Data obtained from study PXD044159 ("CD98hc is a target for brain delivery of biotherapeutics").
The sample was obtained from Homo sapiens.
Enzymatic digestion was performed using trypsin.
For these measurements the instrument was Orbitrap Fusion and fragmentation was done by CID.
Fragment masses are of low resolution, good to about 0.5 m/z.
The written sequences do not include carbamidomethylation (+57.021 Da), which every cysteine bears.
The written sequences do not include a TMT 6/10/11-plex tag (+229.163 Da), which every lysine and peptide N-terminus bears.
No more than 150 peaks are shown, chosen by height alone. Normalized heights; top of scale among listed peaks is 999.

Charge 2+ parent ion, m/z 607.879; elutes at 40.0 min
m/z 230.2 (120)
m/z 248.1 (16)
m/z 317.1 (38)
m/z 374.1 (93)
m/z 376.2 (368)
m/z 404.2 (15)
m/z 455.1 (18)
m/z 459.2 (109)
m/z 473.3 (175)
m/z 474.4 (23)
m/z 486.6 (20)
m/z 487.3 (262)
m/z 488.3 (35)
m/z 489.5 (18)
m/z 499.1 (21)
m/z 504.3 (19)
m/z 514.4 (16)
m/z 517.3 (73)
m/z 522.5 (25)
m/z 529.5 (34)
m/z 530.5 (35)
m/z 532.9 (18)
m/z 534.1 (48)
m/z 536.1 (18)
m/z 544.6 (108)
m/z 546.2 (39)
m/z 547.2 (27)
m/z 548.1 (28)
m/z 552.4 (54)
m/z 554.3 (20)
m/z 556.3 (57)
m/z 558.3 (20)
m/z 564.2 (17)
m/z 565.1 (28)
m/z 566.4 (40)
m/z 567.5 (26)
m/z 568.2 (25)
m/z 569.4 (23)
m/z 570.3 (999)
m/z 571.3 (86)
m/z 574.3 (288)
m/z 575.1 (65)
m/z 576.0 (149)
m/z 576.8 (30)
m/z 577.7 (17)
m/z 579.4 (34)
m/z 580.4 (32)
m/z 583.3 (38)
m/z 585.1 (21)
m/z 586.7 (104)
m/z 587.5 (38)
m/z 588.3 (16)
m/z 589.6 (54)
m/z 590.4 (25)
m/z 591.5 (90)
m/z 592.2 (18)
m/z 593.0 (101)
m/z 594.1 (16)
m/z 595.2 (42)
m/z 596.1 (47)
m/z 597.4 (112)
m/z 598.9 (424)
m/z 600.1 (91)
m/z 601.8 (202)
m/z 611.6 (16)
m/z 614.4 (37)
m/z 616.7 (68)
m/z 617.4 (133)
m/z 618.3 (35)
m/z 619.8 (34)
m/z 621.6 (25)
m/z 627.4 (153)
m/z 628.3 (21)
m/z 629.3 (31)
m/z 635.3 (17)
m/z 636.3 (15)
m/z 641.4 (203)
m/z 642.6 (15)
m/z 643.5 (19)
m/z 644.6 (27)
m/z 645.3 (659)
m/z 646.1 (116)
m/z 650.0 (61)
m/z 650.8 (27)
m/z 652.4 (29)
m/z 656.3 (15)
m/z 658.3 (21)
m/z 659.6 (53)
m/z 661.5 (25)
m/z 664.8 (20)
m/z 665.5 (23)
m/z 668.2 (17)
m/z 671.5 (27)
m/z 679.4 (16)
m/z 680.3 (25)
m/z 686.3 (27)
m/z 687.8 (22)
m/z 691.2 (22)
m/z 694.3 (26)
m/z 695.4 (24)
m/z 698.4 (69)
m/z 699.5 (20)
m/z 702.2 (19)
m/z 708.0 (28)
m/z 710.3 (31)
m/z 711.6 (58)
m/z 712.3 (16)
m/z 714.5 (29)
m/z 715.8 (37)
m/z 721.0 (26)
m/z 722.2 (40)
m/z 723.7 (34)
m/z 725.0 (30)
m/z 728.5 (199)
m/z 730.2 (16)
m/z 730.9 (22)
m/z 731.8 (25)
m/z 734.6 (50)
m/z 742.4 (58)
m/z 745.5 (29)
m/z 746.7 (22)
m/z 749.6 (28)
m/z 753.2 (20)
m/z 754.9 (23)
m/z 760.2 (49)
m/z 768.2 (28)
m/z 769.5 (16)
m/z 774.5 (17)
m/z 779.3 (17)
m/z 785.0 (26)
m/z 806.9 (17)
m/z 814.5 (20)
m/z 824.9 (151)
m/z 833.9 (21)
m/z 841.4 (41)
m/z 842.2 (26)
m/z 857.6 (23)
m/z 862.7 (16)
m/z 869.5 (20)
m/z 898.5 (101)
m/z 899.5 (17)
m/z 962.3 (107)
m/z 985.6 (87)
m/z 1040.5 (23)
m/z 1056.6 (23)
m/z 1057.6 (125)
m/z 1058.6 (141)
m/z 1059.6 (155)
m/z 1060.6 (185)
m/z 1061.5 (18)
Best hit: SGLSAPPK (prob. 99%)
Chemical formula: C49[13C]8H97N11[15N]2O15; Species: Homo sapiens; Observed mass: 1213.743 Da
Fragment matches:
376.2: y1 +K
473.3: y2 +P
570.3: y3 +P
641.4: y4 +A
728.5: y5 +S
841.4: y6 +L
898.5: y7 +G
317.1: b1 +S
374.1: b2 +G
487.3: b3 +L
574.3: b4 +S
645.3: b5 +A
742.4: b6 +P
552.4: y3-H2O
556.3: b4-H2O
459.2: a3
598.9: parent-H2O++
474.4: y2 iso1
488.3: b3 iso1
571.3: y3 iso1
575.1: b4 iso1
642.6: y4 iso1
646.1: b5 iso1
899.5: y7 iso1